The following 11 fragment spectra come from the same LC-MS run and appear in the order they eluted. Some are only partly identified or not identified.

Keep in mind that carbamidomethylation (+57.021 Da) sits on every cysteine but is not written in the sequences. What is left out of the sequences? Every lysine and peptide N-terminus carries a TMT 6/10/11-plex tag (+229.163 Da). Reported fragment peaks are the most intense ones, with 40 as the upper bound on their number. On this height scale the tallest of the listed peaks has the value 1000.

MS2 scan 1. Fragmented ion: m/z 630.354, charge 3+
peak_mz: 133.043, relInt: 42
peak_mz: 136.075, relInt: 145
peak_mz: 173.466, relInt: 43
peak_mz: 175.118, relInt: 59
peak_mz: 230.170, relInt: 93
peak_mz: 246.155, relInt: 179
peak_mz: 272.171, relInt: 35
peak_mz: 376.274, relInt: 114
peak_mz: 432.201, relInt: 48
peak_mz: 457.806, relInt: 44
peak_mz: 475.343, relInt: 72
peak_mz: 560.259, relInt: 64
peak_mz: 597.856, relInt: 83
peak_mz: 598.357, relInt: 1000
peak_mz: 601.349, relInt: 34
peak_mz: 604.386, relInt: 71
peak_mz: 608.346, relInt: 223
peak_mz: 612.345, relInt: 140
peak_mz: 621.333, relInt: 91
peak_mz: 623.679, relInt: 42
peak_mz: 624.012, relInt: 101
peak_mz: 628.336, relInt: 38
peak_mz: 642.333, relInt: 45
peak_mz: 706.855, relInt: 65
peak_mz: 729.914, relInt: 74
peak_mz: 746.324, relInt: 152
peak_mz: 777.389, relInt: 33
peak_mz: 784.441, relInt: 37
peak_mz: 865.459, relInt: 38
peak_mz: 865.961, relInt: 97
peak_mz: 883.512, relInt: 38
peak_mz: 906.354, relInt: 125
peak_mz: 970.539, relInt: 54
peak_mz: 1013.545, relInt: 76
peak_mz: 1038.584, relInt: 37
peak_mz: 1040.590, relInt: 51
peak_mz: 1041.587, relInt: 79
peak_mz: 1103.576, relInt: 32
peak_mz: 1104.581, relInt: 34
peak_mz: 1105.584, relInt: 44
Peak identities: 376.274 = y1 | 475.343 = y2 | 604.386 = y3 | 1104.581 = y8 | 623.679 = parent-NH3 3+ | 230.170 = whole tag | 624.012 = parent-NH3 3+ iso1 | 1105.584 = y8 iso1
Call: RPLEGEEGGQEVK via the M+3 peak 70%; or something unlisted 30%
Measured neutral mass: 1888.040 Da (M+3 peak)

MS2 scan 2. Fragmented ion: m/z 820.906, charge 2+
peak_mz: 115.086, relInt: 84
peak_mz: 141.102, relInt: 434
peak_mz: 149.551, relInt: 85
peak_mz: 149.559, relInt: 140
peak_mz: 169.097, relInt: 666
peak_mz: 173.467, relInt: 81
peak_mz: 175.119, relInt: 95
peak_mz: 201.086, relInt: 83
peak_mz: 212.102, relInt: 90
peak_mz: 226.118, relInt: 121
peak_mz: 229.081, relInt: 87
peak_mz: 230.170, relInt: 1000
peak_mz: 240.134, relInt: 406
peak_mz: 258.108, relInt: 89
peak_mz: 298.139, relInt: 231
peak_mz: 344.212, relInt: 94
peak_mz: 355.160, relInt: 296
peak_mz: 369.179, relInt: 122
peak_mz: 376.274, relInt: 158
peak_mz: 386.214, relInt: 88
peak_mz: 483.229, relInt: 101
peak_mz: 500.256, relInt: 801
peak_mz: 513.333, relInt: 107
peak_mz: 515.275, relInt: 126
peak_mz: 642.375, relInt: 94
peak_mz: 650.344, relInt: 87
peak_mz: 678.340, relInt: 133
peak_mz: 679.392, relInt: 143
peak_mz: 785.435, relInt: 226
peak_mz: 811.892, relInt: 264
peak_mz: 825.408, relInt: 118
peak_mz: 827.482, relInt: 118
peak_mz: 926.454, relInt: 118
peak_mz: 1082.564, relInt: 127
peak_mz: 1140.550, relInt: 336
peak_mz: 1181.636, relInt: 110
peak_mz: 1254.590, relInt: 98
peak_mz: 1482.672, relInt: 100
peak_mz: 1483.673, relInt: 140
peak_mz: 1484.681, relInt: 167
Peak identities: 175.119 = y1 | 386.214 = y3 | 500.256 = y4 | 344.212 = b1 | 515.275 = b3 | 678.340 = b4 | 825.408 = b5 | 926.454 = b6 | 1140.550 = b8 | 1254.590 = b9 | 483.229 = y4-NH3 | 650.344 = a4 | 811.892 = parent-NH3 2+ | 230.170 = whole tag
Call: NGNYFTVDNPNR via the M+1 peak 99%
Measured neutral mass: 1639.797 Da (M+1 peak)
Residues the ladder does not order: G2-N3, V7-D8, P10-N11

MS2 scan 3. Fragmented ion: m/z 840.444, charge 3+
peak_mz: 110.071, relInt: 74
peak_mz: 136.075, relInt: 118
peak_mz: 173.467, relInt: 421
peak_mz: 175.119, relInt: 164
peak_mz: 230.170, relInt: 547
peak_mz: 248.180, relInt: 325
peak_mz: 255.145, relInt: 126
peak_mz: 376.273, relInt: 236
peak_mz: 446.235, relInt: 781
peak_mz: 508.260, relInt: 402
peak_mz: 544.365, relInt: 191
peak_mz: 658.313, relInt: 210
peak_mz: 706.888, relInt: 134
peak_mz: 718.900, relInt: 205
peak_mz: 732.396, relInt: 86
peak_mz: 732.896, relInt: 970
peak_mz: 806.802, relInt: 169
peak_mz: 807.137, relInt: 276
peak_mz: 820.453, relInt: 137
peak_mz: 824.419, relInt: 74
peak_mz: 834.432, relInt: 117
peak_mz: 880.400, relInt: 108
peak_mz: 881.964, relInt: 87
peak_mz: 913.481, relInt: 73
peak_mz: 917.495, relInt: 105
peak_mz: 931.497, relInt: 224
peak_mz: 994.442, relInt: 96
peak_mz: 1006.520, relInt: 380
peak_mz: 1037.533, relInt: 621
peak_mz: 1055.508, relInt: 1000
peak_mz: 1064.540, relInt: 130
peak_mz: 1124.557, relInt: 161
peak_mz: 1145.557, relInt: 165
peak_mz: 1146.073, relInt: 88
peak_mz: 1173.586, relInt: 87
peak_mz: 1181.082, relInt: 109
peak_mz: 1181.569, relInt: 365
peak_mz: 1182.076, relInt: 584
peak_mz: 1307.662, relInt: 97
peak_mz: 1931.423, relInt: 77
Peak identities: 175.119 = y1 | 446.235 = y4 | 658.313 = y6 | 1055.508 = y11 | 706.888 = y12 2+ | 820.453 = y14 2+ | 913.481 = y16 2+ | 1006.520 = y17 2+ | 508.260 = b2 | 880.400 = b5 | 994.442 = b6 | 732.896 = b8 2+ | 881.964 = b12 2+ | 931.497 = b13 2+ | 1037.533 = b15 2+ | 1124.557 = b17 2+ | 255.145 = y2-NH3 | 834.432 = parent-H2O 3+ | 136.075 = imm Y | 230.170 = whole tag
Call: YDWGENLKPGSGVPDSSPR 90%
Measured neutral mass: 2518.310 Da
Residues the ladder does not order: Y1-D2, G4-E5, P9-G12, P14-D15

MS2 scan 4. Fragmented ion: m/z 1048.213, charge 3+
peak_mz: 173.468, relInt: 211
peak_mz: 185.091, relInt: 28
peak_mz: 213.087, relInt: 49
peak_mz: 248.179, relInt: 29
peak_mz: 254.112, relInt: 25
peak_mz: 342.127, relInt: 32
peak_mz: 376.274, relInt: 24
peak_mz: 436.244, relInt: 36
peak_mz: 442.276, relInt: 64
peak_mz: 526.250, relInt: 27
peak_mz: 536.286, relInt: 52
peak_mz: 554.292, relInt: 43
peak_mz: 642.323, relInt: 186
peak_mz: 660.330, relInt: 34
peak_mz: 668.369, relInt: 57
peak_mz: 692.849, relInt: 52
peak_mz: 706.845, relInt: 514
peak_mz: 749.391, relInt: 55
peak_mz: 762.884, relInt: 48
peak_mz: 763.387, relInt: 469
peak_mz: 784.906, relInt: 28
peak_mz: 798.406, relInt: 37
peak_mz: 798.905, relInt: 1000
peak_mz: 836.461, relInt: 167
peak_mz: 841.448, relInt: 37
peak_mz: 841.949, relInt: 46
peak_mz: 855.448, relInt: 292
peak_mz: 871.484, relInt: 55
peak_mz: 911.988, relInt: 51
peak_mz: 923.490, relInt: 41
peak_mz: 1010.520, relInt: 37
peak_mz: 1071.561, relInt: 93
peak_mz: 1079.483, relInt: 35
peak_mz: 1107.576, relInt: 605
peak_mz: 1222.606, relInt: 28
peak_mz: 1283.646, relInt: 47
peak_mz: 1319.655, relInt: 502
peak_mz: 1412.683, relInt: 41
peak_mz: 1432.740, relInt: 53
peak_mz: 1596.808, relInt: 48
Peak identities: 442.276 = y4 | 668.369 = y6 | 836.461 = y8 | 923.490 = y9 | 1010.520 = y10 | 1107.576 = y11 | 554.292 = y11 2+ | 1222.606 = y12 | 1319.655 = y13 | 660.330 = y13 2+ | 1432.740 = y14 | 871.484 = b5 | 436.244 = b5 2+ | 1071.561 = b7 | 536.286 = b7 2+ | 1283.646 = b9 | 642.323 = b9 2+ | 1412.683 = b10 | 706.845 = b10 2+ | 763.387 = b11 2+ | 1596.808 = b12 | 798.905 = b12 2+ | 855.448 = b13 2+ | 911.988 = b14 2+ | 185.091 = int(PS) | 213.087 = int(PD) | 342.127 = int(EPD) | 526.250 = int(PDEIA)
Call: LRQEDAEPDEIAIIPDPSSPAPEPVAR via the M+1 peak 99%
Measured neutral mass: 3141.617 Da (M+1 peak)
Residues the ladder does not order: L1-D5, A6-E7, P8-D9, P20-A21, P22-E23, P24-R27

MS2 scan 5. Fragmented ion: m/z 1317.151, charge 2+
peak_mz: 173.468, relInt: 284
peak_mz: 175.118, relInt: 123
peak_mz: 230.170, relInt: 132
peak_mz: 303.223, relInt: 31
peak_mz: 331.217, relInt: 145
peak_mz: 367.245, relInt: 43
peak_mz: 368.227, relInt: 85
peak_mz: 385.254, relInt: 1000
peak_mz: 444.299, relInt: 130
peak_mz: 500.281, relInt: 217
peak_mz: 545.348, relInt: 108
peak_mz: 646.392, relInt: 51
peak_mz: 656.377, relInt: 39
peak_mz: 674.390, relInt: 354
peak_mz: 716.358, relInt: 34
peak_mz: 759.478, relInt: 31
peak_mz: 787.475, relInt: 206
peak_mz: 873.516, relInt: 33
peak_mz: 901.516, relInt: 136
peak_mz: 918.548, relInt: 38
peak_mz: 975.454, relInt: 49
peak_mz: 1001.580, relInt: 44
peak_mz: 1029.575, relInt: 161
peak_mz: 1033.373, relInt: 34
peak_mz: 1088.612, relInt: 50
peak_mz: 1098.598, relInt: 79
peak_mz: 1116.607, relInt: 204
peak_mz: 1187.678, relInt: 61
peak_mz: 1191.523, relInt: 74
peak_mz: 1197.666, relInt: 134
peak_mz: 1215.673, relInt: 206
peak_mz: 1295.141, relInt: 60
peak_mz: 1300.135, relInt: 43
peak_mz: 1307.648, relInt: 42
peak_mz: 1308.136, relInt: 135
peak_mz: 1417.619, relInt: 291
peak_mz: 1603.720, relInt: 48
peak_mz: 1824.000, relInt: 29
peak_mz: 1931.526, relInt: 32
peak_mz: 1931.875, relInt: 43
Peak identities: 175.118 = y1 | 385.254 = y3 | 500.281 = y4 | 716.358 = y6 | 975.454 = y8 | 1191.523 = y10 | 1417.619 = y12 | 1603.720 = y14 | 331.217 = b1 | 444.299 = b2 | 545.348 = b3 | 674.390 = b4 | 787.475 = b5 | 901.516 = b6 | 1029.575 = b7 | 1116.607 = b8 | 1215.673 = b9 | 367.245 = y3-H2O | 368.227 = y3-NH3 | 656.377 = b4-H2O | 1098.598 = b8-H2O | 1197.666 = b9-H2O | 303.223 = a1 | 646.392 = a4 | 759.478 = a5 | 873.516 = a6 | 1001.580 = a7 | 1088.612 = a8 | 1187.678 = a9 | 1307.648 = parent-H2O 2+ | 1308.136 = parent-NH3 2+ | 230.170 = whole tag
Call: TLTELNQSVPESECVTDDPIR via the M+1 peak 99%
Measured neutral mass: 2632.287 Da (M+1 peak)
Residues the ladder does not order: P10-E11, S12-E13, C14-V15, T16-D17, P19-I20

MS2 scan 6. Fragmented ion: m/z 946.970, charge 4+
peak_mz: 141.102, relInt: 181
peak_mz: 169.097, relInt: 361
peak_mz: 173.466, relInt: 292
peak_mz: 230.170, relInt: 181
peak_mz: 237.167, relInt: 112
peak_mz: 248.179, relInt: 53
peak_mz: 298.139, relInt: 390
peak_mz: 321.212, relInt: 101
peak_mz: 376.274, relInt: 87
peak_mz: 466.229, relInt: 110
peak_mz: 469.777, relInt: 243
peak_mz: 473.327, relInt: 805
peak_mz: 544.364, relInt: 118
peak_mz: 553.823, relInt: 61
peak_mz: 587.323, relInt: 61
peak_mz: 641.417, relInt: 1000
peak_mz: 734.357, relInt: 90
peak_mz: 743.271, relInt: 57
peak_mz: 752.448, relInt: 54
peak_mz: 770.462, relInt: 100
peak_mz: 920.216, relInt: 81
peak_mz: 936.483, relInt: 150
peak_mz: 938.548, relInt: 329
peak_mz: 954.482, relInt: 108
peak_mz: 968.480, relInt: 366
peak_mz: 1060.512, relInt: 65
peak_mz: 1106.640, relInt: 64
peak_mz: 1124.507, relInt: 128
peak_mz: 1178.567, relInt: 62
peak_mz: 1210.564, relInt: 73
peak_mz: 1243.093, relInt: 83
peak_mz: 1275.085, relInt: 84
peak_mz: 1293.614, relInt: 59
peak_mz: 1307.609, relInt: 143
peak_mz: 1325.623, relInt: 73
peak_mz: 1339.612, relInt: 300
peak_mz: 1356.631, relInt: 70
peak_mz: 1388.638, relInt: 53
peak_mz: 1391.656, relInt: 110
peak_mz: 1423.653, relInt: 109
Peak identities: 376.274 = y1 | 473.327 = y2 | 237.167 = y2 2+ | 544.364 = y3 | 641.417 = y4 | 321.212 = y4 2+ | 770.462 = y5 | 938.548 = y7 | 469.777 = y7 2+ | 1106.640 = y9 | 553.823 = y9 2+ | 587.323 = b3 | 734.357 = b4 | 1124.507 = b8 | 968.480 = b13 2+ | 1210.564 = b17 2+ | 1275.085 = b18 2+ | 1339.612 = b19 2+ | 1423.653 = b21 2+ | 752.448 = y5-H2O | 1060.512 = b8-CH4SO | 141.102 = int(PA-CO) | 169.097 = int(PA) | 298.139 = int(EPA) | 466.229 = int(PAPAE) | 743.271 = int(PEEEEE) | 230.170 = whole tag
Call: EVEM(ox)FGADFSGYKPEEEEEPAPAEPAPK via the M+1 peak 90%
Measured neutral mass: 3783.851 Da (M+1 peak)
Residues the ladder does not order: E1-E3, F5-D8, F9-K13, P14-E17, P20-A21, P22-A23

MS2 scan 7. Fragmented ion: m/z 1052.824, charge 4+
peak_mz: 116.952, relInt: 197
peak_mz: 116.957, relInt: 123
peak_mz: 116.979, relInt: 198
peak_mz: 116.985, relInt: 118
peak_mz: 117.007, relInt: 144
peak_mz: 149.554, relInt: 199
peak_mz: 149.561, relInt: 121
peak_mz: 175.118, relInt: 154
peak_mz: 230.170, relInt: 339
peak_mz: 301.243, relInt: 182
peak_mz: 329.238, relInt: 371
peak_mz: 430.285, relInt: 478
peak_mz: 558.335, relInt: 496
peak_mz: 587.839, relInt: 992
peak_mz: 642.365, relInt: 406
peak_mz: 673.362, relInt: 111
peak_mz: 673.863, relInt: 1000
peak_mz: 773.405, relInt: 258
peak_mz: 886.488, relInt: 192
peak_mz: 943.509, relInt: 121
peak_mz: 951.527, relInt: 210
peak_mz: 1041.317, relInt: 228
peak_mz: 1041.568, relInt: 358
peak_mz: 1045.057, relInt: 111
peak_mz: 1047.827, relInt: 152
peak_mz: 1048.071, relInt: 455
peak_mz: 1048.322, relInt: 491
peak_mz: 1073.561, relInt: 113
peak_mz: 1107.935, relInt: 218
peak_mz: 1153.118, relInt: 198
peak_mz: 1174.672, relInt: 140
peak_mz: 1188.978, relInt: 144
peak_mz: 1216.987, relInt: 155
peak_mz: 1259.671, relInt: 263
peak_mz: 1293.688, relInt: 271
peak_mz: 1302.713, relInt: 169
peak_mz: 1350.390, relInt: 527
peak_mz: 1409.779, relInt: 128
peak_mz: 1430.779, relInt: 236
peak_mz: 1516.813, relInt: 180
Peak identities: 175.118 = y1 | 558.335 = y5 | 673.362 = y6 | 1174.672 = y9 | 587.839 = y9 2+ | 673.863 = y11 2+ | 951.527 = y16 2+ | 1073.561 = y18 2+ | 1302.713 = y20 2+ | 1409.779 = y22 2+ | 1188.978 = y30 3+ | 1259.671 = y32 3+ | 329.238 = b1 | 430.285 = b2 | 642.365 = b4 | 773.405 = b5 | 886.488 = b6 | 943.509 = b7 | 1153.118 = b18 2+ | 1430.779 = b23 2+ | 1516.813 = b25 2+ | 1216.987 = b29 3+ | 301.243 = a1 | 1047.827 = parent-H2O 4+ | 1048.071 = parent-NH3 4+ | 230.170 = whole tag | 1048.322 = parent-NH3 4+ iso1
Call: VTPDMLGSTGSITITKEDTIILN(deam)GDGSKDAIAQR via the M+2 peak 90%
Measured neutral mass: 4207.267 Da (M+2 peak)
Residues the ladder does not order: P3-D4, S8-I12, T13-I14, T15-K16, E17-D18, T19-N23, G24-D25, G26-K28, A30-Q33

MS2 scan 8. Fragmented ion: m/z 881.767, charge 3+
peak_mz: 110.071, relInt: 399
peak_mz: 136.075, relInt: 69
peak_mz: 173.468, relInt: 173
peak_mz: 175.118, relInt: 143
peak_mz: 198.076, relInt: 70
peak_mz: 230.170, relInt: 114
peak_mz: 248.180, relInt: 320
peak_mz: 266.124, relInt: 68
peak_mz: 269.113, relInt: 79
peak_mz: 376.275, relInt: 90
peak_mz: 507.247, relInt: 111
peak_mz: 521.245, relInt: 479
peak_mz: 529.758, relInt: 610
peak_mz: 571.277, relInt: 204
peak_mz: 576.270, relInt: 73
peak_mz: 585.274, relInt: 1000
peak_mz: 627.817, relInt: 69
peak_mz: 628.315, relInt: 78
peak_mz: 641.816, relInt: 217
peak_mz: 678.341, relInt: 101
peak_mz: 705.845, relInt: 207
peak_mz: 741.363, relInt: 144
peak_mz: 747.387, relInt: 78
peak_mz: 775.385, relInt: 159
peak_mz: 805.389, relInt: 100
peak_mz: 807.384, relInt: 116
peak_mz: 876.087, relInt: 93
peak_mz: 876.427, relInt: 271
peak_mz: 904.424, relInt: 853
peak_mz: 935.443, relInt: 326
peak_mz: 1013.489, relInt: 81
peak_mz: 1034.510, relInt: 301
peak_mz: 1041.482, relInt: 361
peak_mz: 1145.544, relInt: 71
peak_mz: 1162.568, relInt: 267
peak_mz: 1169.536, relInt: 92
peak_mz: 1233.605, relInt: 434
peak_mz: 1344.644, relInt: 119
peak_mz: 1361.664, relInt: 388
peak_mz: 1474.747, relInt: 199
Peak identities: 175.118 = y1 | 678.341 = y5 | 807.384 = y6 | 935.443 = y7 | 1034.510 = y8 | 1162.568 = y9 | 1233.605 = y10 | 1361.664 = y11 | 1474.747 = y12 | 628.315 = b4 | 775.385 = b5 | 904.424 = b6 | 1041.482 = b7 | 521.245 = b7 2+ | 1169.536 = b8 | 585.274 = b8 2+ | 641.816 = b9 2+ | 705.845 = b10 2+ | 741.363 = b11 2+ | 805.389 = b12 2+ | 1145.544 = y9-NH3 | 1344.644 = y11-NH3 | 576.270 = b8-H2O 2+ | 747.387 = a5 | 876.427 = a6 | 1013.489 = a7 | 876.087 = parent-NH3 3+ | 266.124 = int(HQ) | 110.071 = imm H | 230.170 = whole tag
Call: Q(-nh3)TEGFEHQIQAQVQEMQMIR 70%; or something unlisted 30%
Measured neutral mass: 2642.279 Da

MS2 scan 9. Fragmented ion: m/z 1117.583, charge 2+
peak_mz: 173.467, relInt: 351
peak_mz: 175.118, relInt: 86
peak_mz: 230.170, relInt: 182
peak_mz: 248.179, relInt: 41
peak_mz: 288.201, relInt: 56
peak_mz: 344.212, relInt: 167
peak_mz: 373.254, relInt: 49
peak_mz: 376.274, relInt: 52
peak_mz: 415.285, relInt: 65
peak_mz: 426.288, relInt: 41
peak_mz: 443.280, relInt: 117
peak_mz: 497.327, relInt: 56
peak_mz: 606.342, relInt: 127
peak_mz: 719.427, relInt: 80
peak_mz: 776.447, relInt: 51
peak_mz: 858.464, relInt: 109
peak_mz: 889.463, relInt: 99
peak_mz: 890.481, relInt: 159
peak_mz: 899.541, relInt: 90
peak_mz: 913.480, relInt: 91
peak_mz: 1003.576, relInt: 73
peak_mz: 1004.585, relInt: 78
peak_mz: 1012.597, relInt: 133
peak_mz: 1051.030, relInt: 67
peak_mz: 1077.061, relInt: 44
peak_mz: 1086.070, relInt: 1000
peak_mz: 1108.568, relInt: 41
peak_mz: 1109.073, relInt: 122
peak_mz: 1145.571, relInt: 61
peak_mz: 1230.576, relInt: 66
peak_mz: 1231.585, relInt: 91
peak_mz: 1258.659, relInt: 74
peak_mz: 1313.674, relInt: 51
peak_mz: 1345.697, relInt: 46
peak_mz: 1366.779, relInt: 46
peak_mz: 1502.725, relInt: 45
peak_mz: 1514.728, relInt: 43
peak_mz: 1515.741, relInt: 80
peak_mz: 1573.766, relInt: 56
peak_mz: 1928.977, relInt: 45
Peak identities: 175.118 = y1 | 288.201 = y2 | 889.463 = y7 | 1230.576 = y10 | 1514.728 = y13 | 344.212 = b1 | 443.280 = b2 | 606.342 = b3 | 719.427 = b4 | 776.447 = b5 | 1003.576 = b7 | 415.285 = a2 | 1108.568 = parent-NH3 2+ | 230.170 = whole tag | 1004.585 = b7 iso1 | 1109.073 = parent-NH3 2+ iso1 | 1231.585 = y10 iso1 | 1515.741 = y13 iso1
Call: NVYLGNLPEDITEEEIR via the M+1 peak 99%
Measured neutral mass: 2233.151 Da (M+1 peak)
Residues the ladder does not order: N6-L7, P8-D10, I11-E15

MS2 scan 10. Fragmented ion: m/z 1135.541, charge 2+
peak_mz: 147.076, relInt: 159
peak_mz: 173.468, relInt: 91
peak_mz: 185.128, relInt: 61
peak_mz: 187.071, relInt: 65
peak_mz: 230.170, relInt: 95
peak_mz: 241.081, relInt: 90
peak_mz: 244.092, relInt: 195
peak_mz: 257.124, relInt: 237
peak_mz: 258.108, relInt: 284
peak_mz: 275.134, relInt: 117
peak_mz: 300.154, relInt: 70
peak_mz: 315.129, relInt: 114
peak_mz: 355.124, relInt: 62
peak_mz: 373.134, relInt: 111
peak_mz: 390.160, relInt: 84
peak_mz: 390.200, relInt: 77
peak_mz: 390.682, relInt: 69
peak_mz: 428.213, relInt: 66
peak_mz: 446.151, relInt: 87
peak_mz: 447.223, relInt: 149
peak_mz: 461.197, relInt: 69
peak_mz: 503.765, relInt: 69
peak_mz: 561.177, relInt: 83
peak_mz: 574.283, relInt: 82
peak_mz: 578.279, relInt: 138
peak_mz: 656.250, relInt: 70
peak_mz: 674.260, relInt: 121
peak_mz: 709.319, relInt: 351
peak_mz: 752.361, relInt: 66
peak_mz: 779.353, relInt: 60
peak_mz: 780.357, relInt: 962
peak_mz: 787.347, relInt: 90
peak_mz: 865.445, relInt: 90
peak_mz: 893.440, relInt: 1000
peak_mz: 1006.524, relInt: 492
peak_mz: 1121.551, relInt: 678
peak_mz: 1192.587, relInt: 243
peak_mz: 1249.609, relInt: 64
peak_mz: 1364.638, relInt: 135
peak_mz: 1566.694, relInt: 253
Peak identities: 147.076 = y1 | 275.134 = y2 | 390.160 = y3 | 461.197 = y4 | 574.283 = y5 | 390.200 = b1 | 578.279 = b3 | 257.124 = y2-H2O | 258.108 = y2-NH3 | 373.134 = y3-NH3 | 230.170 = whole tag
Call: CSTM(ox)AILDAGDSDILADQQ via the M+1 peak 85%; or something unlisted 15%
Measured neutral mass: 2269.067 Da (M+1 peak)
Residues the ladder does not order: S2-T3, M4-I14

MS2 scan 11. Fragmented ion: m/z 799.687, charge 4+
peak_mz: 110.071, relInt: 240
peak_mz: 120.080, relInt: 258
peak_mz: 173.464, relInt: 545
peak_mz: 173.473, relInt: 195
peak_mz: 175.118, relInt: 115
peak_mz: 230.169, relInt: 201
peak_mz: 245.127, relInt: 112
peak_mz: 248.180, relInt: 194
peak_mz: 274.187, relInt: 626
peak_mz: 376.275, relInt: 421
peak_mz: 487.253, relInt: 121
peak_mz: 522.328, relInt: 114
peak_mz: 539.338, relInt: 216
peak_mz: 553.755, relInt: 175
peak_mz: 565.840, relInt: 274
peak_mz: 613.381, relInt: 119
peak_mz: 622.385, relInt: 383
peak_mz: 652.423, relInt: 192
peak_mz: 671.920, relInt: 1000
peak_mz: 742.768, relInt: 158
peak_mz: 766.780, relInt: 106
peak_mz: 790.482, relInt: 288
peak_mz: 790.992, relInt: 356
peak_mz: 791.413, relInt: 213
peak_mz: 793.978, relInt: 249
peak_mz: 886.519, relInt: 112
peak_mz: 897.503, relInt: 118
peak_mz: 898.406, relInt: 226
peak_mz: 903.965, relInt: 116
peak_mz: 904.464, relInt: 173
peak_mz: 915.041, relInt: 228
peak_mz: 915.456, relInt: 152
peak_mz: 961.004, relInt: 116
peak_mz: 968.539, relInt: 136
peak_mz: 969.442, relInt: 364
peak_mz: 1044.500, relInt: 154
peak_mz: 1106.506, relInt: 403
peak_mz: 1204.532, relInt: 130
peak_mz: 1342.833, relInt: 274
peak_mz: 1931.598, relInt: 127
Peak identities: 175.118 = y1 | 274.187 = y2 | 898.406 = y7 | 969.442 = y8 | 1106.506 = y9 | 553.755 = y9 2+ | 522.328 = b5 2+ | 565.840 = b6 2+ | 622.385 = b7 2+ | 1342.833 = b8 | 671.920 = b8 2+ | 793.978 = b10 2+ | 915.041 = b12 2+ | 742.768 = b15 3+ | 613.381 = b7-H2O 2+ | 245.127 = int(PF) | 487.253 = int(PFLE) | 110.071 = imm H | 120.080 = imm F | 230.169 = whole tag
Call: DKELVSLVPFLEFIHAMQYSDVR via the M+1 peak 99%
Measured neutral mass: 3194.719 Da (M+1 peak)
Residues the ladder does not order: D1-V5, P9-F10, L11-E12, F13-I14, M17-D21

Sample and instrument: Sample from Thermochaetoides thermophila. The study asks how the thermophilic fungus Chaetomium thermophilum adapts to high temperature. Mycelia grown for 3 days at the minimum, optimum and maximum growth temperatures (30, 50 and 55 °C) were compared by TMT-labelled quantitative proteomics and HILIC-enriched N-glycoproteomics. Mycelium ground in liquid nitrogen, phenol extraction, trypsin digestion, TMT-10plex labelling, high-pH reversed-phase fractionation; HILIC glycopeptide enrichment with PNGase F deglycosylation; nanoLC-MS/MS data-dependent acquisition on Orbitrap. The protein sample was treated with trypsin for digestion. Recorded with HCD fragmentation (instrument: Q Exactive Plus).